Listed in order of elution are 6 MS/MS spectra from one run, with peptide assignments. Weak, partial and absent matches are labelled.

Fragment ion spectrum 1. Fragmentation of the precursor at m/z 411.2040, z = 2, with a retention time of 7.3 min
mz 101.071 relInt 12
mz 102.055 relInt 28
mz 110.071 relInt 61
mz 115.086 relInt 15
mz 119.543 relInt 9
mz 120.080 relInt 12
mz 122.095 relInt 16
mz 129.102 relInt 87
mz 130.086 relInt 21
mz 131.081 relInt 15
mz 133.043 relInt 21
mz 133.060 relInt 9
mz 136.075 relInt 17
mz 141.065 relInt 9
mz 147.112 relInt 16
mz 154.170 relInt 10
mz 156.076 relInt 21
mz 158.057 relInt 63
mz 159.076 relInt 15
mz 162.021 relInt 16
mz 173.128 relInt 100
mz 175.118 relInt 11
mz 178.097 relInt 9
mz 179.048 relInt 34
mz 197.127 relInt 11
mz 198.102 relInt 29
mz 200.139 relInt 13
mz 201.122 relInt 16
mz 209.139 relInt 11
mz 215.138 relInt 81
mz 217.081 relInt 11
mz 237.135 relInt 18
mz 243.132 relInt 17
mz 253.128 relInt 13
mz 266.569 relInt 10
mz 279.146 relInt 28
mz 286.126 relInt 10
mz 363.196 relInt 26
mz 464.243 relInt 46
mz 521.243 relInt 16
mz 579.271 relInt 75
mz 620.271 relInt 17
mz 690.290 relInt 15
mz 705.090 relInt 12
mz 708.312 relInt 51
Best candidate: no peptide assigned
Precursor neutral mass: 820.393 Da

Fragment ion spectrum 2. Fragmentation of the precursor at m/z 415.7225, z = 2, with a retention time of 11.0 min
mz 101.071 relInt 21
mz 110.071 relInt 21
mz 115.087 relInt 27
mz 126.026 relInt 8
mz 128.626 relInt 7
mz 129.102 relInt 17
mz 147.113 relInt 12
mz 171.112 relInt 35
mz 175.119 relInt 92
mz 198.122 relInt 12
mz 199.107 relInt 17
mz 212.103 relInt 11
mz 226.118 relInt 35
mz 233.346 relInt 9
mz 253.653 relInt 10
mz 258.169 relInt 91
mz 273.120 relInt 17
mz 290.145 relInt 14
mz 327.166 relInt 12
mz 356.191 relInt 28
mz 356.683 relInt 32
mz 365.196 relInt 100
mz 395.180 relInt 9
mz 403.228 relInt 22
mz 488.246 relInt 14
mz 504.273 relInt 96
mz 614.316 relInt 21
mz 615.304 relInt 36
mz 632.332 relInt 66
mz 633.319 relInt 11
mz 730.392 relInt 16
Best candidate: TPQTIDR - 98%
Intensity explained: 69% | From protein: Clathrin heavy chain (DASC09_028670, A0AAV5QLW8) | Residues: 395-401 | Precursor neutral mass: 829.430 Da | Residues the ladder does not order: none
Labelled peaks:
mz 101.071 relInt 21 annotation imm. Q
mz 110.071 relInt 21 annotation ?
mz 115.087 relInt 27 annotation ?
mz 126.026 relInt 8 annotation ?
mz 128.626 relInt 7 annotation ?
mz 129.102 relInt 17 annotation ?
mz 147.113 relInt 12 annotation ?
mz 171.112 relInt 35 annotation a2
mz 175.119 relInt 92 annotation y1
mz 198.122 relInt 12 annotation int(PQ-CO)
mz 199.107 relInt 17 annotation b2
mz 212.103 relInt 11 annotation ?
mz 226.118 relInt 35 annotation int(PQ)
mz 233.346 relInt 9 annotation ?
mz 253.653 relInt 10 annotation ?
mz 258.169 relInt 91 annotation ?
mz 273.120 relInt 17 annotation y2-NH3
mz 290.145 relInt 14 annotation y2
mz 327.166 relInt 12 annotation b3
mz 356.191 relInt 28 annotation y6-H2O^2+
mz 356.683 relInt 32 annotation y6-NH3^2+
mz 365.196 relInt 100 annotation y6^2+
mz 395.180 relInt 9 annotation ?
mz 403.228 relInt 22 annotation y3
mz 488.246 relInt 14 annotation ?
mz 504.273 relInt 96 annotation y4
mz 614.316 relInt 21 annotation ?
mz 615.304 relInt 36 annotation y5-NH3
mz 632.332 relInt 66 annotation y5
mz 633.319 relInt 11 annotation ?
mz 730.392 relInt 16 annotation ?

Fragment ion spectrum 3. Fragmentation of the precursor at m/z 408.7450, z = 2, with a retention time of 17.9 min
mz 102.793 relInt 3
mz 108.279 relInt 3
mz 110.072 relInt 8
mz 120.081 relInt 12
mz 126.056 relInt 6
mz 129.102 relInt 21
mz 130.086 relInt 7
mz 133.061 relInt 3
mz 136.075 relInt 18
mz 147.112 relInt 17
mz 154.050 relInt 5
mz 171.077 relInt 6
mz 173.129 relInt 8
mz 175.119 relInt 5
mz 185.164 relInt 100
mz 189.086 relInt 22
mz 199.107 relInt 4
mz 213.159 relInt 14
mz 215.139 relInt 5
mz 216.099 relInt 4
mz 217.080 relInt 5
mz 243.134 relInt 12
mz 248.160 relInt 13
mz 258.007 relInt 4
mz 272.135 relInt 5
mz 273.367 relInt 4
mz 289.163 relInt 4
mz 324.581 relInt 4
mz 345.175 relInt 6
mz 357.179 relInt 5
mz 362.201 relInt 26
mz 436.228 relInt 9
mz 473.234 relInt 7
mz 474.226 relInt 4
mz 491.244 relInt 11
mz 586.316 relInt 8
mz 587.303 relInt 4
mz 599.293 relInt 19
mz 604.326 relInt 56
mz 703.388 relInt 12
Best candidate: LVLENTK - 98%
Intensity explained: 65% | From protein: Glc8 protein (DASC09_007460, A0AAV5QFP3) | Residues: 31-37 | Precursor neutral mass: 815.475 Da | Residues the ladder does not order: none
Labelled peaks:
mz 102.793 relInt 3 annotation ?
mz 108.279 relInt 3 annotation ?
mz 110.072 relInt 8 annotation ?
mz 120.081 relInt 12 annotation ?
mz 126.056 relInt 6 annotation ?
mz 129.102 relInt 21 annotation y1-H2O
mz 130.086 relInt 7 annotation y1-NH3
mz 133.061 relInt 3 annotation ?
mz 136.075 relInt 18 annotation ?
mz 147.112 relInt 17 annotation y1
mz 154.050 relInt 5 annotation ?
mz 171.077 relInt 6 annotation ?
mz 173.129 relInt 8 annotation ?
mz 175.119 relInt 5 annotation ?
mz 185.164 relInt 100 annotation a2
mz 189.086 relInt 22 annotation ?
mz 199.107 relInt 4 annotation ?
mz 213.159 relInt 14 annotation b2
mz 215.139 relInt 5 annotation int(LE-CO)
mz 216.099 relInt 4 annotation ?
mz 217.080 relInt 5 annotation ?
mz 243.134 relInt 12 annotation int(LE)
mz 248.160 relInt 13 annotation y2
mz 258.007 relInt 4 annotation ?
mz 272.135 relInt 5 annotation ?
mz 273.367 relInt 4 annotation ?
mz 289.163 relInt 4 annotation ?
mz 324.581 relInt 4 annotation ?
mz 345.175 relInt 6 annotation y3-NH3
mz 357.179 relInt 5 annotation ?
mz 362.201 relInt 26 annotation y3
mz 436.228 relInt 9 annotation ?
mz 473.234 relInt 7 annotation y4-H2O
mz 474.226 relInt 4 annotation ?
mz 491.244 relInt 11 annotation y4
mz 586.316 relInt 8 annotation y5-H2O
mz 587.303 relInt 4 annotation y5-NH3
mz 599.293 relInt 19 annotation ?
mz 604.326 relInt 56 annotation y5
mz 703.388 relInt 12 annotation y6

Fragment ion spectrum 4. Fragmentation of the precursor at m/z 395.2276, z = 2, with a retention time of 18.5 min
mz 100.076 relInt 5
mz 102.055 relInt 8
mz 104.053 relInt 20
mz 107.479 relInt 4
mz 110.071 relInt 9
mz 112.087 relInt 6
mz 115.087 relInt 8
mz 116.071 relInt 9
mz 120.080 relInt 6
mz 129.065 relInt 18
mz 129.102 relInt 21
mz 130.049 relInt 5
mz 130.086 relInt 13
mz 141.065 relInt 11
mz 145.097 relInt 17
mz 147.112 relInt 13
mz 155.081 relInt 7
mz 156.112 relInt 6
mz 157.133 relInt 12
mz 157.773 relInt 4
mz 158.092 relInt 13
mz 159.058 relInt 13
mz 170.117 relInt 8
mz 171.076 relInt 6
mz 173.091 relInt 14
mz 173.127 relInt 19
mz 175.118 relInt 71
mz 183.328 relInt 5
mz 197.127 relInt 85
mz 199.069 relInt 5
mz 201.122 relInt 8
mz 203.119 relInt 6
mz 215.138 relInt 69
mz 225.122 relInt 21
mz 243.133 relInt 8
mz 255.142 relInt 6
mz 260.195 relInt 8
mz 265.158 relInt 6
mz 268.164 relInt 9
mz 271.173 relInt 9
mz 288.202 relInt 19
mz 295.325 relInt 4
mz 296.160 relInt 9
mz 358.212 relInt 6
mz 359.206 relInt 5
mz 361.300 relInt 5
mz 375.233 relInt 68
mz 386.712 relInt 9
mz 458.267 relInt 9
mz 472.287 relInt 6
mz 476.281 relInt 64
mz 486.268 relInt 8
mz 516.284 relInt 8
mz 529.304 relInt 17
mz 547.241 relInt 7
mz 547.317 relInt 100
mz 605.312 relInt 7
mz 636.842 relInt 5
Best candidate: ELATSIR - 90%
Intensity explained: 61% | From protein: Proteasome subunit beta (DASC09_034690, A0AAV5QN33) | Residues: 87-93 | Precursor neutral mass: 788.441 Da | Residues the ladder does not order: E1-L2
Labelled peaks:
mz 100.076 relInt 5 annotation ?
mz 102.055 relInt 8 annotation a1
mz 104.053 relInt 20 annotation ?
mz 107.479 relInt 4 annotation ?
mz 110.071 relInt 9 annotation ?
mz 112.087 relInt 6 annotation imm. R-NH3
mz 115.087 relInt 8 annotation ?
mz 116.071 relInt 9 annotation ?
mz 120.080 relInt 6 annotation ?
mz 129.065 relInt 18 annotation ?
mz 129.102 relInt 21 annotation ?
mz 130.049 relInt 5 annotation ?
mz 130.086 relInt 13 annotation ?
mz 141.065 relInt 11 annotation ?
mz 145.097 relInt 17 annotation int(AT-CO)
mz 147.112 relInt 13 annotation ?
mz 155.081 relInt 7 annotation int(AT-H2O)
mz 156.112 relInt 6 annotation ?
mz 157.133 relInt 12 annotation ?
mz 157.773 relInt 4 annotation ?
mz 158.092 relInt 13 annotation y1-NH3
mz 159.058 relInt 13 annotation ?
mz 170.117 relInt 8 annotation ?
mz 171.076 relInt 6 annotation ?
mz 173.091 relInt 14 annotation int(AT)
mz 173.127 relInt 19 annotation int(SI-CO)
mz 175.118 relInt 71 annotation y1
mz 183.328 relInt 5 annotation ?
mz 197.127 relInt 85 annotation ?
mz 199.069 relInt 5 annotation ?
mz 201.122 relInt 8 annotation int(SI)
mz 203.119 relInt 6 annotation ?
mz 215.138 relInt 69 annotation a2
mz 225.122 relInt 21 annotation b2-H2O
mz 243.133 relInt 8 annotation b2
mz 255.142 relInt 6 annotation ?
mz 260.195 relInt 8 annotation ?
mz 265.158 relInt 6 annotation y5-H2O^2+
mz 268.164 relInt 9 annotation ?
mz 271.173 relInt 9 annotation y2-NH3
mz 288.202 relInt 19 annotation y2
mz 295.325 relInt 4 annotation ?
mz 296.160 relInt 9 annotation b3-H2O
mz 358.212 relInt 6 annotation ?
mz 359.206 relInt 5 annotation ?
mz 361.300 relInt 5 annotation ?
mz 375.233 relInt 68 annotation y3
mz 386.712 relInt 9 annotation precursor-NH3^2+
mz 458.267 relInt 9 annotation y4-H2O
mz 472.287 relInt 6 annotation ?
mz 476.281 relInt 64 annotation y4
mz 486.268 relInt 8 annotation ?
mz 516.284 relInt 8 annotation ?
mz 529.304 relInt 17 annotation y5-H2O
mz 547.241 relInt 7 annotation ?
mz 547.317 relInt 100 annotation y5
mz 605.312 relInt 7 annotation ?
mz 636.842 relInt 5 annotation ?

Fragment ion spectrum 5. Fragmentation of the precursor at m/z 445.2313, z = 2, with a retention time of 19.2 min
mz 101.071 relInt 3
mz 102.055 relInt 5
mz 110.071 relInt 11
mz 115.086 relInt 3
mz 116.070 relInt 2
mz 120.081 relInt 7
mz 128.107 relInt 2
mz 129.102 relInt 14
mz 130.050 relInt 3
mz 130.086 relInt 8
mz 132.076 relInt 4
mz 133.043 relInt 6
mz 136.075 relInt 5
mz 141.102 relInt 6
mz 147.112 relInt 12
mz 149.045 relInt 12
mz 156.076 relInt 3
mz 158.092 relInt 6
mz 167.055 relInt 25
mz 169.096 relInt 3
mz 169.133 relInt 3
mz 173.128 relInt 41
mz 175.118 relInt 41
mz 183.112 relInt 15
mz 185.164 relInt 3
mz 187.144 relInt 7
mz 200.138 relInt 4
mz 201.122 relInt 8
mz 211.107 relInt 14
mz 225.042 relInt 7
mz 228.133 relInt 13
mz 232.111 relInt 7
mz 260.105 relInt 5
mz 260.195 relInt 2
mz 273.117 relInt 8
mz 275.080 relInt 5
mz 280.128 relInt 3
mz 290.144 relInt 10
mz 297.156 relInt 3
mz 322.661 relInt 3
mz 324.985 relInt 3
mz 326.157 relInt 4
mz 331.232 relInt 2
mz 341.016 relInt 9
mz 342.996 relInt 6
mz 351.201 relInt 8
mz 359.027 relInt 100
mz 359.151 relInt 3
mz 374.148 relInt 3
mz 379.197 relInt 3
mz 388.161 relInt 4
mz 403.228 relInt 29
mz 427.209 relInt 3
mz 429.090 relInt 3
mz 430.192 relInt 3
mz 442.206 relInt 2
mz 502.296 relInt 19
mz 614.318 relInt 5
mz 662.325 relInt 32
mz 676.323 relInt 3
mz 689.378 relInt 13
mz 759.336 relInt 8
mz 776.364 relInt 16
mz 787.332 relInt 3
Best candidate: LNC[+57.0215]VIDR - 98%
Intensity explained: 35% | From protein: Proteasome regulatory particle lid subunit (DASC09_014680, A0AAV5QH15) | Residues: 355-361 | Precursor neutral mass: 888.448 Da | Residues the ladder does not order: none
Labelled peaks:
mz 101.071 relInt 3 annotation ?
mz 102.055 relInt 5 annotation ?
mz 110.071 relInt 11 annotation ?
mz 115.086 relInt 3 annotation ?
mz 116.070 relInt 2 annotation ?
mz 120.081 relInt 7 annotation ?
mz 128.107 relInt 2 annotation ?
mz 129.102 relInt 14 annotation ?
mz 130.050 relInt 3 annotation ?
mz 130.086 relInt 8 annotation ?
mz 132.076 relInt 4 annotation ?
mz 133.043 relInt 6 annotation imm. C(cam)
mz 136.075 relInt 5 annotation ?
mz 141.102 relInt 6 annotation ?
mz 147.112 relInt 12 annotation ?
mz 149.045 relInt 12 annotation ?
mz 156.076 relInt 3 annotation ?
mz 158.092 relInt 6 annotation y1-NH3
mz 167.055 relInt 25 annotation ?
mz 169.096 relInt 3 annotation ?
mz 169.133 relInt 3 annotation ?
mz 173.128 relInt 41 annotation ?
mz 175.118 relInt 41 annotation y1
mz 183.112 relInt 15 annotation ?
mz 185.164 relInt 3 annotation ?
mz 187.144 relInt 7 annotation ?
mz 200.138 relInt 4 annotation a2
mz 201.122 relInt 8 annotation ?
mz 211.107 relInt 14 annotation b2-NH3
mz 225.042 relInt 7 annotation ?
mz 228.133 relInt 13 annotation b2
mz 232.111 relInt 7 annotation ?
mz 260.105 relInt 5 annotation ?
mz 260.195 relInt 2 annotation ?
mz 273.117 relInt 8 annotation y2-NH3
mz 275.080 relInt 5 annotation ?
mz 280.128 relInt 3 annotation ?
mz 290.144 relInt 10 annotation y2
mz 297.156 relInt 3 annotation ?
mz 322.661 relInt 3 annotation y5-H2O^2+
mz 324.985 relInt 3 annotation ?
mz 326.157 relInt 4 annotation ?
mz 331.232 relInt 2 annotation ?
mz 341.016 relInt 9 annotation ?
mz 342.996 relInt 6 annotation ?
mz 351.201 relInt 8 annotation ?
mz 359.027 relInt 100 annotation ?
mz 359.151 relInt 3 annotation ?
mz 374.148 relInt 3 annotation int(NC[+57.0215]V)
mz 379.197 relInt 3 annotation ?
mz 388.161 relInt 4 annotation b3
mz 403.228 relInt 29 annotation y3
mz 427.209 relInt 3 annotation ?
mz 429.090 relInt 3 annotation ?
mz 430.192 relInt 3 annotation ?
mz 442.206 relInt 2 annotation ?
mz 502.296 relInt 19 annotation y4
mz 614.318 relInt 5 annotation ?
mz 662.325 relInt 32 annotation y5
mz 676.323 relInt 3 annotation ?
mz 689.378 relInt 13 annotation ?
mz 759.336 relInt 8 annotation y6-NH3
mz 776.364 relInt 16 annotation y6
mz 787.332 relInt 3 annotation ?

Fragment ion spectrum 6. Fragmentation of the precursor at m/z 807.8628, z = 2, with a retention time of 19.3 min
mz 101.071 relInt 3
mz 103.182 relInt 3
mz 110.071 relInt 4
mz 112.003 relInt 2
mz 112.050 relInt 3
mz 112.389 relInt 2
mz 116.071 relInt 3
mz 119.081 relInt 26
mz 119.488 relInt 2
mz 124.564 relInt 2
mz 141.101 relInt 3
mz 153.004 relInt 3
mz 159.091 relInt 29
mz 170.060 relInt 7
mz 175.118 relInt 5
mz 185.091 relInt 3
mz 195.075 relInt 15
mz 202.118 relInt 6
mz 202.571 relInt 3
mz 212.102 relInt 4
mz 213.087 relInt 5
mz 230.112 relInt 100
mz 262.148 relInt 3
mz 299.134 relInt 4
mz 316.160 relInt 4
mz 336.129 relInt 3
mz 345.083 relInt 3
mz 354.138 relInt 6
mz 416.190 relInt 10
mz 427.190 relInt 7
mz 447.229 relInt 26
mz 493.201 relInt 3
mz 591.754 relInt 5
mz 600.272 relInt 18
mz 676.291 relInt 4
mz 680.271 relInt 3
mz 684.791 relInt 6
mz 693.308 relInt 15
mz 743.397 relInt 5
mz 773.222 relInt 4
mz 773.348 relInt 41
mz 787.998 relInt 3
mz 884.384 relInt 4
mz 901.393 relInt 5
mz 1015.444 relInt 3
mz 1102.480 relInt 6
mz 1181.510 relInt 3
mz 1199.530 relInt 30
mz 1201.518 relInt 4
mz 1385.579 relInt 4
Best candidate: no reliable match
Precursor neutral mass: 1613.711 Da

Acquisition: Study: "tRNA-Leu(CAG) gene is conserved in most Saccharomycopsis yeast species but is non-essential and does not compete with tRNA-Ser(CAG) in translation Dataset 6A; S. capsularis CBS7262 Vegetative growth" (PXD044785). The biological source of the sample is Saccharomycopsis capsularis. The study asks whether the conserved tRNA-Leu(CAG) gene in Saccharomycopsis yeasts causes CUG codons to be translated as leucine, particularly during sporulation. This dataset profiles the proteome of vegetatively grown S. capsularis CBS7262. One sample was analysed as a fractionated digest and as a whole cell lysate, to check CUG codon translation by mass spectrometry. Protease: trypsin. Peptides were fragmented with HCD and the spectra were recorded on Q Exactive.